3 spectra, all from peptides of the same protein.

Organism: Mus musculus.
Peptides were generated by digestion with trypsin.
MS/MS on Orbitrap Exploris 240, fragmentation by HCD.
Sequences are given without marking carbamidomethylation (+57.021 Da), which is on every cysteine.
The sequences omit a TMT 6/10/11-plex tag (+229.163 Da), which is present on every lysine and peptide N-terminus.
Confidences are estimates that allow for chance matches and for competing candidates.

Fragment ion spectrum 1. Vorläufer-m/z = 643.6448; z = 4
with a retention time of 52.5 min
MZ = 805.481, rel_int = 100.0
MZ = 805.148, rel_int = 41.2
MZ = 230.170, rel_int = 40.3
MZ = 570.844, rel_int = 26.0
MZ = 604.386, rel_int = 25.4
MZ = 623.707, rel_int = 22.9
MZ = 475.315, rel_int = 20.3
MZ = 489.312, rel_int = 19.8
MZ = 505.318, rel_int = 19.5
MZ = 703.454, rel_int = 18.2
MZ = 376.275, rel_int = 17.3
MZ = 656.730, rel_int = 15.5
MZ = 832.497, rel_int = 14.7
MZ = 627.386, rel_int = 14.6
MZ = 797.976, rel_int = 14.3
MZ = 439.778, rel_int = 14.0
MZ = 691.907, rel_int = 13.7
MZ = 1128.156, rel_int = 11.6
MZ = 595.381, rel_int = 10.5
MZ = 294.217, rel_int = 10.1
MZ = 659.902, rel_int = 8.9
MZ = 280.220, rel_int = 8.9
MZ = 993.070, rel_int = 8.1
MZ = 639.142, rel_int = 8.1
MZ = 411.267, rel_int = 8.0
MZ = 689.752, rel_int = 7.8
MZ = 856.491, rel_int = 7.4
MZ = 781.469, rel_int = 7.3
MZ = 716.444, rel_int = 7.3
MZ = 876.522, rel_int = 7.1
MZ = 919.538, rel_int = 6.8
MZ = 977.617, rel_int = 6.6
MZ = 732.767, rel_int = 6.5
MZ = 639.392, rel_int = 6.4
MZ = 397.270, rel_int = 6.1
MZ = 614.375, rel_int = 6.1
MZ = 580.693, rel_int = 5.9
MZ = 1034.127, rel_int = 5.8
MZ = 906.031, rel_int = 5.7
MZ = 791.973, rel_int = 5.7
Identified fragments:
y1: 376.275
y2: 505.318
y3: 604.386
y4: 703.454
y5: 832.497
y6(2+): 595.381
y7(2+): 659.902
y8(2+): 716.444
y9(2+): 797.976
y12(2+): 919.538
y13(2+): 993.070
b1(2+): 294.217
b3(2+): 411.267
b4(2+): 439.778
b5: 977.617
b5(2+): 489.312
b6(2+): 570.844
b7(2+): 627.386
b8(2+): 691.907
b9(3+): 580.693
b10(3+): 623.707
b11(3+): 656.730
b12(2+): 1034.127
b12(3+): 689.752
b13(3+): 732.767
precursor-H2O(4+): 639.142
precursor-NH3(4+): 639.392
tag ion: 230.170
ID: KFSGVYLEKEVVEK (0.99)

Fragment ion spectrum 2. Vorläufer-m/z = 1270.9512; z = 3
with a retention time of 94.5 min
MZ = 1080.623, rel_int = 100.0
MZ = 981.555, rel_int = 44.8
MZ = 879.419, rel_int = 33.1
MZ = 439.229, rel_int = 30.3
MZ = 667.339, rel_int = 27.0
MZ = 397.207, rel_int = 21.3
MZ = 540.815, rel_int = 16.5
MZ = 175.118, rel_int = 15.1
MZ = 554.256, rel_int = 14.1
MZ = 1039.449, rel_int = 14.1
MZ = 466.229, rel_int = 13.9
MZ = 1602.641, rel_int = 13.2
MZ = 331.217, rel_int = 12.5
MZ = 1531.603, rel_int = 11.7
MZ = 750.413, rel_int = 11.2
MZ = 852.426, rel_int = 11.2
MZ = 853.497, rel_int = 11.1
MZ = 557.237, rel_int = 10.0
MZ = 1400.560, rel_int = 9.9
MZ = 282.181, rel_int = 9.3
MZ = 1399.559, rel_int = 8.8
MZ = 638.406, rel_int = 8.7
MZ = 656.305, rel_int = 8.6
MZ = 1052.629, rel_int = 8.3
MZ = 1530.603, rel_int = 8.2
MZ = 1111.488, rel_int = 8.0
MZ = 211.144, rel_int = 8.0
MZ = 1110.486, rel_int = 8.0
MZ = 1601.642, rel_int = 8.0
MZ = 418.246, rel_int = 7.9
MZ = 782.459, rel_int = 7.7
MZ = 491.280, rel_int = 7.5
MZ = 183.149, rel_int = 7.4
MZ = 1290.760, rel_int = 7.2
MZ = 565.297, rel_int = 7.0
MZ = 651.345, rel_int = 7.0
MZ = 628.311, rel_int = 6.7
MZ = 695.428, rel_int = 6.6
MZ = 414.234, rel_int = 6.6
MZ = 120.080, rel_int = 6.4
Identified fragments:
y1: 175.118
y3: 439.229
y4: 554.256
y5: 667.339
y7: 879.419
y8: 1039.449
y9: 1110.486
y11: 1399.559
y12: 1530.603
y13: 1601.642
b1: 331.217
b4: 638.406
b5: 695.428
b6: 782.459
b7: 853.497
b8: 981.555
b9: 1080.623
b11: 1290.760
a9: 1052.629
internal-PL-CO: 183.149
internal-PL: 211.144
internal-PLA: 282.181
internal-PLAD: 397.207
internal-PLADC: 557.237
internal-PLADCV: 656.305
F immonium: 120.080
y9 M+1: 1111.488
y11 M+1: 1400.560
y12 M+1: 1531.603
y13 M+1: 1602.641
ID: TPPLGSAQVPLADCVLTFLAMECACPDIDTYR (0.99)

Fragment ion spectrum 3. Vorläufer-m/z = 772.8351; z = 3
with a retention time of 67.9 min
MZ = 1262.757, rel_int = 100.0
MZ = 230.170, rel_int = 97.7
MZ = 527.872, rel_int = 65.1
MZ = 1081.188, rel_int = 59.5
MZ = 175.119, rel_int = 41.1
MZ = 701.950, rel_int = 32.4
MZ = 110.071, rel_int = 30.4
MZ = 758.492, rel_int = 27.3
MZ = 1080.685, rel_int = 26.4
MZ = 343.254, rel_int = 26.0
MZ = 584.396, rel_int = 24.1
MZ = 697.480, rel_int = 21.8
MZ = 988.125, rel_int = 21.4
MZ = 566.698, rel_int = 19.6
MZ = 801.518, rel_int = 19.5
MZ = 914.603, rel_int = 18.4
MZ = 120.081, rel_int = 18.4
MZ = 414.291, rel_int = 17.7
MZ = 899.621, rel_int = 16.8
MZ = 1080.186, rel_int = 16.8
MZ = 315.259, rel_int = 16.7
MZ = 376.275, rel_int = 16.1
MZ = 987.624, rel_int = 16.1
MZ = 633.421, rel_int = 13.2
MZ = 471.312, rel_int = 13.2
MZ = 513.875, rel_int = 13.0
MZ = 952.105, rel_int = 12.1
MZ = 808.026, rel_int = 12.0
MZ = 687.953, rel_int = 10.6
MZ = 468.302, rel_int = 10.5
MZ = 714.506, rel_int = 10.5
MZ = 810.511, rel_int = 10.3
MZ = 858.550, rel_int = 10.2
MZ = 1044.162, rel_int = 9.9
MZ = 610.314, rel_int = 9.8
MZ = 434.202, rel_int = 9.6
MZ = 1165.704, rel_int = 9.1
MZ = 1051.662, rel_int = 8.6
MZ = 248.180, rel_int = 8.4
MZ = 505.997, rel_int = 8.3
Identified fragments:
y1: 175.119
y7: 801.518
y8: 914.603
y9: 1051.662
y11: 1165.704
y12: 1262.757
y13(2+): 810.511
y16(2+): 952.105
y17(2+): 987.624
b1: 343.254
b2: 414.291
b3: 471.312
b4: 584.396
b5: 697.480
b6(2+): 527.872
b9(2+): 633.421
b10(2+): 701.950
b11(2+): 758.492
b12(2+): 808.026
b13(2+): 858.550
a1: 315.259
H immonium: 110.071
tag ion: 230.170
y17(2+) M+1: 988.125
ID: LAGLLKPGGHLVTLVTLR (0.99)

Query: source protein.
Indolethylamine N-methyltransferase (Inmt, P40936).

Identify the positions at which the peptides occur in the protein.
TPPLGSAQVPLADCVLTFLAMECACPDIDTYR (147-178), LAGLLKPGGHLVTLVTLR (184-201), KFSGVYLEKEVVEK (211-224).

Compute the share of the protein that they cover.
They cover 24% of the protein, 64 of its 264 residues.